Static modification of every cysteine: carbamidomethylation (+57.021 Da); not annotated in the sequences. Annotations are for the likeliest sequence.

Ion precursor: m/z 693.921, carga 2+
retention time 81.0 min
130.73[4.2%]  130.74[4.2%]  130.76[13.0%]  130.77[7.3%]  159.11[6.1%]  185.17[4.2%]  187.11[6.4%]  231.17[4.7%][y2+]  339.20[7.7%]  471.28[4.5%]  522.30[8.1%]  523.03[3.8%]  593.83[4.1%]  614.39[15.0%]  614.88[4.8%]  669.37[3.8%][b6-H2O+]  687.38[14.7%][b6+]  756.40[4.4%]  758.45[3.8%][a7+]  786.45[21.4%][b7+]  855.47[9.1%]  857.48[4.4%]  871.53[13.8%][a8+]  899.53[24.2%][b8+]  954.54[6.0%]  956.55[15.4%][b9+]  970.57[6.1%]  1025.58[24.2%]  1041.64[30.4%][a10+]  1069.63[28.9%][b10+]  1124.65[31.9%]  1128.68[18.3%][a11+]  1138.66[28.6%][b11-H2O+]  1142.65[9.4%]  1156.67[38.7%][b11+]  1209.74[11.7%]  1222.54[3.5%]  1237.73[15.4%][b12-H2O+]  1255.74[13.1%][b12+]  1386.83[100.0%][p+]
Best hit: (ac)-SRSSKVVLGLSVL (confidence 55%) or SRSSK(ac)VVLGLSVL (confidence 45%)
Measured neutral mass: 1385.827 Da

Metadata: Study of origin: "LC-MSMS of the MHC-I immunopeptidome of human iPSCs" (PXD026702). Sampled organism(s): Homo sapiens. Cell pellets lysed in detergent buffer, MHC-I complexes immunoprecipitated with W6/32 beads, acid-eluted, peptides desalted on C18 stage tips; nanoLC C18 (56 or 106 min gradient) on Q Exactive HF, positive mode, top-20 DDA. The peptides were not produced by a protease digestion step. The measurements were made on Q Exactive HF.